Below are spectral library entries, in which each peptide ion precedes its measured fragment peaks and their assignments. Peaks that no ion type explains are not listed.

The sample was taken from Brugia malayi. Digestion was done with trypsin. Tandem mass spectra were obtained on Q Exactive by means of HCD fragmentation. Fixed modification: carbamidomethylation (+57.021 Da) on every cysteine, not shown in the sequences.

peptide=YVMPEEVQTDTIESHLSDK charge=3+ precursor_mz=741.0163
101.071 [5] [immonium Q]  102.055 [4] [immonium E]  104.053 [12] [immonium M]  110.071 [22] [immonium H]  129.102 [5] [y1-H2O]
130.086 [5] [y1-NH3]  136.075 [100] [immonium Y]  147.112 [7] [y1]  183.112 [4] [internal LS-H2O]  197.103 [3] [internal SH-CO]
199.107 [21] [internal PE-CO]  201.123 [4] [internal LS]  217.081 [4] [internal TD]  223.155 [4] [internal HL-CO]  225.098 [8] [internal SH]
227.102 [32] [internal PE]  228.133 [3] [internal VQ]  235.143 [94] [a2]  241.081 [3] [internal EE-H2O]  251.150 [5] [internal HL]
259.092 [6] [internal EE]  262.139 [4] [y2]  263.138 [53] [b2]  336.129 [5] [internal ESH-H2O]  338.181 [5] [internal SHL]
349.172 [9] [y3]  354.140 [4] [internal ESH]  356.144 [32] [internal PEE]  358.141 [5] [internal MPE]  394.179 [4] [b3]
455.212 [9] [internal PEEV]  462.254 [7] [y4]  487.184 [4] [internal MPEE]  583.270 [3] [internal PEEVQ]  599.313 [5] [y5]
609.957 [6] [y16(3+)]  653.637 [9] [y17(3+)]  653.971 [12] [y17(3+)+i]  686.345 [7] [y6]  797.378 [2] [y7-H2O]
815.387 [8] [y7]  905.426 [3] [y16-H2O(2+)]  914.431 [37] [y16(2+)]  928.470 [3] [y8]  979.951 [18] [y17(2+)]
1029.517 [4] [y9]  1144.543 [3] [y10]  1245.592 [6] [y11]  1373.649 [3] [y12]
Probability correct: 99%

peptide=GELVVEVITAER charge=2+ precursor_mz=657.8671
102.055 [5] [immonium E]  158.092 [3] [y1-NH3]  159.076 [19] [a2]  171.149 [3] [internal VV-CO]  173.091 [4] [internal TA]
175.119 [27] [y1]  185.164 [21] [internal LV-CO]  187.070 [47] [b2]  197.127 [3] [internal IT-H2O]  199.143 [5] [internal VV]
201.123 [9] [internal VE-CO]  213.159 [11] [internal LV]  215.138 [3] [internal IT]  229.117 [14] [internal VE]  272.160 [9] [a3]
287.134 [3] [y2-NH3]  300.154 [70] [b3]  304.161 [4] [y2]  328.184 [8] [internal VVE]  371.226 [16] [a4]
375.197 [10] [y3]  399.222 [35] [b4]  476.245 [25] [y4]  498.291 [5] [b5]  589.328 [33] [y5]
688.397 [31] [y6]  799.423 [5] [y7-H2O]  817.439 [68] [y7]  916.507 [100] [y8]  1015.573 [28] [y9]
1128.664 [4] [y10]
Probability correct: 99%

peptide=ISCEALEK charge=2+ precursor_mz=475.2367
102.055 [21] [immonium E]  129.102 [88] [y1-H2O]  130.086 [38] [y1-NH3]  133.043 [20] [immonium C(cam)]  147.112 [45] [y1]
173.128 [37] [a2]  183.112 [9] [b2-H2O]  201.123 [27] [b2]  258.144 [30] [y2-H2O]  276.154 [18] [y2]
361.116 [42] [internal CEA]  377.111 [26] [internal SCE]  389.238 [17] [y3]  418.693 [7] [y7(2+)]  448.148 [24] [internal SCEA]
460.275 [20] [y4]  561.231 [7] [b5]  589.316 [13] [y5]  749.346 [51] [y6]  836.378 [100] [y7]
Probability correct: 99%

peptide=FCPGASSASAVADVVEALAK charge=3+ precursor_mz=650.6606
120.081 [100] [immonium F]  129.102 [18] [y1-H2O]  130.086 [11] [y1-NH3]  131.081 [6] [internal AS-CO]  141.065 [9] [internal AS-H2O]
143.118 [14] [internal AV-CO]  147.112 [20] [y1]  155.081 [24] [internal PG]  157.133 [6] [internal AL-CO]  159.076 [10] [internal AS]
171.112 [11] [internal AV]  171.149 [7] [internal VV-CO]  185.128 [7] [internal AL]  187.107 [15] [internal DV-CO]  199.143 [7] [internal VV]
201.086 [10] [internal EA]  201.123 [9] [y2-NH3]  215.102 [11] [internal DV]  218.149 [25] [y2]  226.118 [25] [internal PGA]
229.118 [23] [internal VE]  258.144 [6] [internal SAV]  280.110 [11] [a2]  286.139 [25] [internal VAD]  300.154 [26] [internal VEA]
308.105 [43] [b2]  313.149 [16] [internal PGAS]  314.170 [13] [internal DVV]  331.233 [13] [y3]  385.207 [11] [internal VADV]
402.270 [22] [y4]  443.212 [7] [internal DVVE]  531.312 [16] [y5]  533.216 [11] [b5]  602.237 [6] [b6-H2O]
630.380 [27] [y6]  689.267 [6] [b7-H2O]  707.281 [6] [b7]  729.447 [15] [y7]  821.934 [11] [y18(2+)]
844.474 [35] [y8]  847.336 [9] [b9-H2O]  915.511 [44] [y9]  918.375 [7] [b10-H2O]  936.387 [11] [b10]
1014.581 [13] [y10]
Probability correct: 99%

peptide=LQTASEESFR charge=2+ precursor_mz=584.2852
102.055 [4] [immonium E]  120.080 [7] [immonium F]  145.097 [6] [internal TA-CO]  158.092 [7] [y1-NH3]  173.091 [6] [internal TA]
175.118 [24] [y1]  199.071 [5] [internal SE-H2O]  217.081 [7] [internal SE]  225.122 [16] [b2-NH3]  242.149 [56] [b2]
260.123 [5] [internal TAS]  346.122 [4] [internal SEE]  409.218 [7] [y3]  454.709 [5] [y8-H2O(2+)]  518.735 [8] [y9-H2O(2+)]
527.741 [5] [y9(2+)]  538.259 [21] [y4]  575.278 [18] [precursor-H2O(2+)]  667.303 [5] [y5]  754.336 [27] [y6]
825.373 [37] [y7]  926.417 [100] [y8]  1037.445 [5] [y9-NH3]
Probability correct: 99%

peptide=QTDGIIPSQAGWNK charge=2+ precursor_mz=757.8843
101.071 [15] [a1]  129.102 [13] [y1-H2O]  147.112 [3] [y1]  157.096 [4] [internal PS-CO]  159.091 [15] [immonium W]
167.081 [5] [internal PS-H2O]  173.055 [3] [internal DG]  185.092 [24] [internal PS]  202.118 [4] [a2]  212.103 [3] [b2-H2O]
213.086 [14] [b2-NH3]  230.113 [16] [b2]  244.108 [3] [internal GW]  244.128 [3] [y2-NH3]  261.155 [8] [y2]
274.102 [12] [internal TDG]  295.139 [4] [internal PSQ-H2O]  313.149 [11] [internal PSQ]  327.128 [8] [b3-H2O]  328.113 [5] [b3-NH3]
384.149 [14] [b4-H2O]  384.186 [3] [internal PSQA]  385.134 [29] [b4-NH3]  444.221 [5] [y8(2+)]  447.234 [3] [y3]
487.249 [3] [a5]  497.236 [15] [b5-H2O]  498.218 [24] [b5-NH3]  504.254 [11] [y4]  515.245 [7] [b5]
575.291 [14] [y5]  610.320 [15] [b6-H2O]  611.300 [8] [b6-NH3]  627.284 [9] [internal PSQAGW]  628.327 [9] [b6]
748.875 [39] [precursor-H2O(2+)]  887.435 [100] [y8]  1000.518 [32] [y9]  1285.643 [8] [y12]
Probability correct: 99%